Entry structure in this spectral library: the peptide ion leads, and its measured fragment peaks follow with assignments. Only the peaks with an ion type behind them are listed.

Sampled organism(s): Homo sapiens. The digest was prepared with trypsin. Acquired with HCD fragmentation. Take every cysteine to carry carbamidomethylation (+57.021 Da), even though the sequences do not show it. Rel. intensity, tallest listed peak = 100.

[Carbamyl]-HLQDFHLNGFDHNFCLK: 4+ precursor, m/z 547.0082
110.072, int 100 = imm. H
120.081, int 35 = imm. F
129.102, int 21 = y1-H2O
130.086, int 14 = y1-NH3
133.043, int 5 = imm. C(cam)
147.113, int 19 = y1
153.077, int 15 = a1
181.072, int 13 = b1
223.155, int 8 = int. HL-CO
251.150, int 14 = int. HL
260.196, int 8 = y2
285.133, int 10 = int. FH
294.155, int 8 = b2
402.674, int 6 = b6-NH3 2+
405.186, int 8 = b3-NH3
409.702, int 6 = y6 2+
420.227, int 6 = y3
501.239, int 7 = y12 3+
520.214, int 18 = b4-NH3
542.751, int 4 = precursor-NH3 4+
543.002, int 6 = precursor-NH3 4+ iso1
550.261, int 10 = y13 3+
567.296, int 7 = y4
569.259, int 6 = y9 2+
626.282, int 10 = y10 2+
667.283, int 7 = b5-NH3
675.795, int 5 = b11-NH3 2+
681.336, int 13 = y5
682.824, int 9 = y11 2+
683.327, int 10 = y11 2+ iso1
684.309, int 7 = b5
751.352, int 4 = y12 2+
818.397, int 5 = y6
933.419, int 4 = y7
Reliability: very strong, 99%